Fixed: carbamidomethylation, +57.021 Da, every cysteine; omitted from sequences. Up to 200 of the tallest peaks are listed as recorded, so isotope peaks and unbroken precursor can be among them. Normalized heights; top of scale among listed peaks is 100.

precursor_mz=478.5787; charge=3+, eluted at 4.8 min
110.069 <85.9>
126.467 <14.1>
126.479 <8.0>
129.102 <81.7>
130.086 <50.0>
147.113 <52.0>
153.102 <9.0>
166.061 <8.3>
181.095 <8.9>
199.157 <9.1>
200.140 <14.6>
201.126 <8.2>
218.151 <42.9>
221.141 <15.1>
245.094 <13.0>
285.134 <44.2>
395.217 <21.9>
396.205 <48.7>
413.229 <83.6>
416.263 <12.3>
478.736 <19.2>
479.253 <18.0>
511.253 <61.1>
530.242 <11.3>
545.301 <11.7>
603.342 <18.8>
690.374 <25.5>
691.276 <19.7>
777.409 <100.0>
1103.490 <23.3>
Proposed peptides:
1) KFHPM[Oxidation]SSGTNLAK (very strong)
Chemical formula: C62H100N18O19S
Theoretical neutral mass: 1432.7133 Da
Precursor mass error: +0.7 ppm
Intensity explained: 84%
Backbone bonds with an ion: 7 of 12
Protein match: Phosphatidylinositol transfer protein SFH5 (SMACR_03640, A0A8S8ZAY3)
Explained peaks:
m/z 777.409: y8
m/z 110.069: immonium H
m/z 413.229: b3
m/z 129.102: y1-H2O
m/z 511.253: y10(2+)
m/z 147.113: y1
m/z 130.086: y1-NH3
m/z 396.205: b3-NH3
m/z 285.134: internal FH
m/z 218.151: y2
m/z 690.374: y7
m/z 1103.490: b10
m/z 395.217: b3-H2O
m/z 603.342: y6
m/z 479.253: y10-CH4SO(2+)
m/z 200.140: y2-H2O
m/z 245.094: internal PM[Oxidation]
m/z 201.126: y2-NH3

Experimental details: Sample source (organism): Sordaria macrospora. Proteins were digested with trypsin.